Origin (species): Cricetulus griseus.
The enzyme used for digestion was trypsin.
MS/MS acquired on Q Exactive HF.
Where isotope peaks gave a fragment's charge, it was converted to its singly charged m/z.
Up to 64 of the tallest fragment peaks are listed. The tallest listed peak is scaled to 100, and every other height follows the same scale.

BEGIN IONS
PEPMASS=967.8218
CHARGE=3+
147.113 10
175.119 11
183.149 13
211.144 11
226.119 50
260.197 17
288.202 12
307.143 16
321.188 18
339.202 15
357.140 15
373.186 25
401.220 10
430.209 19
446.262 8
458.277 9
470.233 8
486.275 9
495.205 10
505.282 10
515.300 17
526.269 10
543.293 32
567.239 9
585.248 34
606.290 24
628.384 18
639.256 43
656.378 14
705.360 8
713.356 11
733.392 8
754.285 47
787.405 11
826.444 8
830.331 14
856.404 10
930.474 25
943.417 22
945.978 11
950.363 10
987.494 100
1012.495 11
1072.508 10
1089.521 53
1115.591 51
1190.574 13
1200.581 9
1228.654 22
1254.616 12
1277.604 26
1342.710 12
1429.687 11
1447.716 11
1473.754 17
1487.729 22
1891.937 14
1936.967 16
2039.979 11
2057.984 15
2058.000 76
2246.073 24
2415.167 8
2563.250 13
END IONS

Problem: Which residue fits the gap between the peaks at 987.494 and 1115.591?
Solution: The peaks are 128.097 apart, matching lysine (K) with residue mass 128.095.

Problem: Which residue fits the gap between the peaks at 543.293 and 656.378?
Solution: Gap of 113.085 observed, consistent with residue mass 113.084 for leucine or isoleucine (L/I).

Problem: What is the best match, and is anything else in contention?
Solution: LPQFGISTPGSDLDMNIKGPQVC[+57.0215]GELK - very high

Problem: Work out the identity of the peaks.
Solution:
987.494: y9
2058.000: y19
1115.591: y10
226.119: internal-PQ
585.248: internal-PGSDLD
543.293: b5
930.474: y8
373.186: internal-PQF
606.290: y5
2246.073: y21
430.209: internal-PQFG
628.384: a6
321.188: b3-H2O
1473.754: y13
260.197: y2
515.300: a5
357.140: internal-PGSD
339.202: b3
656.378: b6
183.149: a2
2563.250: y24
1342.710: y12
2039.979: y19-H2O
211.144: b2
147.113: y1
526.269: b5-NH3
486.275: b4
1200.581: b12
458.277: a4
446.262: y4
826.444: b8-H2O
705.360: y6